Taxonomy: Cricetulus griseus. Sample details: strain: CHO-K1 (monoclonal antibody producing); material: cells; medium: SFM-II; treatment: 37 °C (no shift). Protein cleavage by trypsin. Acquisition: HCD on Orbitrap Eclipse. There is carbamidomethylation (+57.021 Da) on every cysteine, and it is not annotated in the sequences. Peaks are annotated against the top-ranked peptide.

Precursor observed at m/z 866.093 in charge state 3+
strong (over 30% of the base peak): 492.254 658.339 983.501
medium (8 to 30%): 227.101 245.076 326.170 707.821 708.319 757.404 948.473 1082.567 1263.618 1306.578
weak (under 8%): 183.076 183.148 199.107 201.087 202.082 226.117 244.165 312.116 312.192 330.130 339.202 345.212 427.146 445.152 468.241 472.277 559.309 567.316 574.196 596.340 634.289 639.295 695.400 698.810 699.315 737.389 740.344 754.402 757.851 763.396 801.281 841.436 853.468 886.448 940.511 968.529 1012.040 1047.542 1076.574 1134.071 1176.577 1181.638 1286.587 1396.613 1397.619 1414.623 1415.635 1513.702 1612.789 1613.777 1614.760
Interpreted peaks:
ion	m/z
y(2) +PK	244.165
y(3) +T	345.212
y(6) +PTD	658.339
y(7) +V	757.404
y(8) +E	886.448
y(9) +P	983.501
y(9)++	492.254
y(10) +V	1082.567
y(11) +V	1181.638
b(2) +EA	201.087
b(3) +E	330.130
b(4) +D	445.152
b(5) +E	574.196
b(13)	1414.623
b(13)++	707.821
b(14) +V	1513.702
b(2)-H2O	183.076
b(3)-H2O	312.116
b(4)-H2O	427.146
b(8)-H2O	801.281
b(12)-H2O++	634.289
b(13)-H2O	1396.613
b(13)-NH3	1397.619
b(13)-H2O++	698.810
b(13)-NH3++	699.315
PT internal	199.107
PQ internal	226.117
PE internal	227.101
ED internal	245.076
VPE internal	326.170
PQL internal	339.202
PQLE internal	468.241
PQLEV internal	567.316
PEVPTD internal	639.295
b(13)++ 13C	708.319
b(13) 13C	1415.635
Shortlist: {"EAEDESGTKPQLEVVPEVPTDTPK at M+1": "80%", "EAEDESGTKPQ[Deamidated]LEVVPEVPTDTPK": "5%"}
The 1 Da shift has two readings: isotope or deamidation.
Taxon: Cricetulus griseus
Measured neutral mass: 2595.257 Da (M+1 peak)